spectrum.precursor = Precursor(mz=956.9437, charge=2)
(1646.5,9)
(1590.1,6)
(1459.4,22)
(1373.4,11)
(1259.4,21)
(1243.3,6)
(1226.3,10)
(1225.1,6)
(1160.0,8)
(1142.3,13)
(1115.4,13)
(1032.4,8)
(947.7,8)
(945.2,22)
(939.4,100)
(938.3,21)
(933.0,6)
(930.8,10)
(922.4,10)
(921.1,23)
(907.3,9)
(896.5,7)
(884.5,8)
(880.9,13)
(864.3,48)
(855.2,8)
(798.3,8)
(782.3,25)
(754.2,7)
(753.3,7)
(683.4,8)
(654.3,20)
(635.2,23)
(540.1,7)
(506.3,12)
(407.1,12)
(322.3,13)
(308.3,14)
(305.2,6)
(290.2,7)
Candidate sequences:
1) GQHMSEQFSQVNC(cam)LNK(+6) [99%]
Modified residues: carbamidomethylation on C13 and a heavy SILAC label on K16
Molecular formula: C72[13C]6H123N25O27S2
Calculated monoisotopic mass: 1911.8663 Da
Explained intensity: 42%
Bond coverage: 10 of 15
Species: Mus musculus
Peak assignments: 540.1 [y4]; 654.3 [y5]; 753.3 [y6]; 1115.4 [y9]; 1243.3 [y10]; 1459.4 [y12]; 864.3 [y14(2+)]; 798.3 [b7]; 945.2 [b8]; 1032.4 [b9]; 1259.4 [b11]; 1373.4 [b12]; 1646.5 [b14]; 1226.3 [y10-NH3]; 855.2 [y14-H2O(2+)]; 305.2 [b3-H2O]; 1142.3 [b10-H2O]; 947.7 [prec-H2O(2+)]

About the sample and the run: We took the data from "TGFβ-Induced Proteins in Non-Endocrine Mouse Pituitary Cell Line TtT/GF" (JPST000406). Taxonomy: Mus musculus. Conditions of this sample: strain: TtT/GF; material: cultured cells; silac mix: vehicle (light) and SB431542 TGFβ receptor I inhibitor (heavy); fraction: fraction 15. For digestion, trypsin was used. Acquisition instrument: LTQ Orbitrap. MS2 resolution: low (0.5 m/z tolerance).